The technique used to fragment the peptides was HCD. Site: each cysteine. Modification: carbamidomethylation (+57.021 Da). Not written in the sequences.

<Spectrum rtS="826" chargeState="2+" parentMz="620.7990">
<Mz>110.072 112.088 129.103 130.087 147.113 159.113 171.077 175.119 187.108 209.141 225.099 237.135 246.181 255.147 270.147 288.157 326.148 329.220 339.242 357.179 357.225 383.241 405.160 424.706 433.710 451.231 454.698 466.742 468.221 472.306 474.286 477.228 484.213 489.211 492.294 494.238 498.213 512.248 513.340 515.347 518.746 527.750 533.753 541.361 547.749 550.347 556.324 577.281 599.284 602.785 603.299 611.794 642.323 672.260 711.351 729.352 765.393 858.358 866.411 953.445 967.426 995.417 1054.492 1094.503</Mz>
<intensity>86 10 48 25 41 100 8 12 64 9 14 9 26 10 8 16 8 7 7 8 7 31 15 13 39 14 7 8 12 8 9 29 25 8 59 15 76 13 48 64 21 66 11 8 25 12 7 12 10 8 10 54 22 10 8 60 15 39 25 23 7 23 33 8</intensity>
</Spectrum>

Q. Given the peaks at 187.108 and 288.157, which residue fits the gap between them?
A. Gap 101.049: threonine (T), residue mass 101.048.

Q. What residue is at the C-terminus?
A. It is lysine (K).

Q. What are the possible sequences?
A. SVTSHSSGDHVK
Probability: 0.99

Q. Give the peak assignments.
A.
* 110.07 = H immonium
* 129.10 = y1-18
* 130.09 = y1-17
* 147.11 = y1
* 159.11 = a2
* 187.11 = b2
* 209.14 = internal HV-28
* 225.10 = internal SH
* 237.14 = internal HV
* 246.18 = y2
* 270.15 = b3-18
* 288.16 = b3
* 326.15 = internal TSH
* 357.18 = b4-18
* 383.24 = y3
* 424.71 = y8-18^2
* 433.71 = y8^2
* 468.22 = y9-18^2
* 477.23 = y9^2
* 489.21 = b10-18^2
* 494.24 = b5-18
* 498.21 = b10^2
* 512.25 = b5
* 518.75 = y10-18^2
* 527.75 = y10^2
* 547.75 = b11^2
* 577.28 = y11^2
* 599.28 = b6
* 611.79 = parent-18^2
* 642.32 = y6
* 711.35 = y7-18
* 729.35 = y7
* 858.36 = b9
* 866.41 = y8
* 953.45 = y9
* 967.43 = a10
* 995.42 = b10
* 1054.49 = y10